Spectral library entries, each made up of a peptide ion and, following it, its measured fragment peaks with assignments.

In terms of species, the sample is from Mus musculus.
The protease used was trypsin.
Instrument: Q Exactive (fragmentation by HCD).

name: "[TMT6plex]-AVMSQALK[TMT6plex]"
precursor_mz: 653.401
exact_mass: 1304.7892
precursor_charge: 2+
mz_array: [102.055, 110.071, 115.087, 120.081, 136.075, 136.679, 165.347, 165.401, 173.149, 175.119, 175.156, 186.152, 188.159, 203.871, 204.152, 204.225, 230.170, 248.180, 257.716, 257.818, 258.411, 258.517, 273.212, 301.207, 336.532, 336.685, 337.279, 337.435, 372.281, 376.275, 400.275, 458.159, 458.404, 459.350, 459.602, 473.327, 489.359, 531.316, 560.396, 618.347, 659.539, 659.952, 660.380, 661.604, 662.030, 671.428, 688.454, 718.410, 746.406, 775.487, 779.375, 817.442, 906.526, 930.527, 948.537, 1005.595, 1030.855, 1031.661, 1033.326, 1034.047, 1076.634, 1147.677, 1148.671, 1151.676]
intensity_array: [3.77, 23.24, 4.22, 4.55, 4.45, 4.12, 3.82, 4.90, 7.72, 7.73, 5.69, 5.73, 8.16, 3.69, 3.61, 4.59, 100.00, 20.55, 3.96, 3.69, 3.55, 4.00, 21.13, 53.06, 3.81, 4.62, 3.74, 4.82, 14.20, 44.57, 35.67, 5.68, 4.56, 6.25, 4.76, 5.01, 16.11, 23.96, 17.14, 10.48, 4.13, 5.53, 3.81, 6.37, 4.13, 3.60, 7.09, 5.49, 17.90, 17.21, 4.90, 21.69, 17.33, 6.53, 3.89, 9.25, 5.74, 5.97, 3.77, 5.63, 8.75, 5.04, 18.92, 15.29]
assignment: [null, null, null, null, null, null, null, null, null, null, null, null, null, null, null, null, "whole tag", null, null, null, null, null, "a1", "b1", null, null, null, null, "a2", "y1", "b2", null, null, null, null, null, "y2", "b3", "y3", "b4", null, null, null, null, null, "y4-NH3", "y4", "a5", "b5", "y5", null, "b6", "y6", "b7", null, "y7", null, null, null, null, null, null, null, null]
Probability correct: 99%

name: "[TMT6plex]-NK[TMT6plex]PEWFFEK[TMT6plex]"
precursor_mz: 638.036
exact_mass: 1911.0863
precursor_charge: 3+
mz_array: [110.071, 120.081, 136.075, 155.126, 156.123, 159.091, 173.149, 175.119, 175.156, 186.153, 188.159, 227.102, 229.166, 230.170, 248.180, 313.243, 316.218, 337.241, 344.212, 351.239, 361.239, 376.275, 450.289, 463.784, 464.286, 477.937, 505.317, 543.328, 544.342, 546.353, 557.326, 616.862, 630.859, 652.386, 672.419, 673.475, 690.397, 701.401, 701.469, 704.393, 768.915, 772.447, 777.922, 784.945, 799.454, 824.449, 841.967, 868.972, 869.475, 877.485, 877.986, 899.569, 927.568, 985.532, 1085.649, 1114.568, 1117.545, 1119.555, 1120.552, 1211.629, 1597.838, 1601.861, 1603.855, 1837.326]
intensity_array: [8.34, 34.46, 5.50, 3.29, 3.14, 10.74, 6.12, 10.67, 5.03, 5.71, 8.40, 5.35, 4.26, 100.00, 12.68, 3.97, 5.58, 32.06, 17.40, 22.13, 7.30, 36.66, 17.43, 3.47, 45.99, 5.43, 21.97, 23.78, 7.15, 4.85, 21.45, 16.16, 14.28, 31.46, 3.62, 3.81, 3.23, 4.69, 9.16, 6.93, 7.49, 3.61, 4.00, 7.04, 22.27, 3.76, 5.14, 3.20, 4.34, 8.90, 23.58, 3.20, 5.81, 12.80, 4.37, 3.35, 4.03, 3.20, 4.14, 22.80, 5.83, 5.77, 4.91, 3.10]
assignment: [null, "imm. F", null, null, null, "imm. W", null, null, null, null, null, "int(PE)", null, "whole tag", null, null, "a1", null, "b1", "b2++", null, "y1", null, null, "b4++", null, "y2", null, null, null, "b5++", null, "b6++", "y3", null, "a2", null, null, "b2", "b7++", "b8++", null, null, "y8++", "y4", null, null, null, null, null, null, "a4", "b4", "y5", null, "y6", null, null, null, "y7", null, null, null, null]
Probability correct: 99%